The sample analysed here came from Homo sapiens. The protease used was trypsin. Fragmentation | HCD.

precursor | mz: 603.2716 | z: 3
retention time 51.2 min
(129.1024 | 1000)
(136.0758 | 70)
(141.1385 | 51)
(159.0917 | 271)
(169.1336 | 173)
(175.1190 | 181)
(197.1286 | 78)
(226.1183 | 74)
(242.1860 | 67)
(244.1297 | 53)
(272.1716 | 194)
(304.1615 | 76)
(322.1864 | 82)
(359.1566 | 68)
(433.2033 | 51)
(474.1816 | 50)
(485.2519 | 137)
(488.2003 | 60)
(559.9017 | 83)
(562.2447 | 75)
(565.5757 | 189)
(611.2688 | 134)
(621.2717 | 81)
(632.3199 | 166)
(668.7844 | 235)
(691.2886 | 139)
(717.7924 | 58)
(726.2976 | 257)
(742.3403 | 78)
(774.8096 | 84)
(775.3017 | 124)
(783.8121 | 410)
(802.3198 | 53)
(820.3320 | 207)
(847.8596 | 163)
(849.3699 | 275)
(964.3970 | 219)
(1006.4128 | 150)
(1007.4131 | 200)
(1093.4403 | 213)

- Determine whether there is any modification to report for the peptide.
  Affirmative: deamidation on N4 and carbamidomethylation on C10.

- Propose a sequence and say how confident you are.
  IKDN(deam)DKEDGC(cam)FYFR
Confidence: 0.99

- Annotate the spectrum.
  imm(Y) at 136.0758; y(1) at 175.1190; b(2) at 242.1860; int. KD at 244.1297; y(2) at 322.1864; int. KDN(deam) at 359.1566; int. KDN(deam)D at 474.1816; y(3) at 485.2519; int. N(deam)DKE at 488.2003; y(13)+++ at 565.5757; y(9)++ at 611.2688; y(4) at 632.3199; y(10)++ at 668.7844; y(11)++ at 726.2976; y(12)-H2O++ at 774.8096; y(12)-NH3++ at 775.3017; y(12)++ at 783.8121; y(13)++ at 847.8596; y(6) at 849.3699; y(7) at 964.3970; y(8) at 1093.4403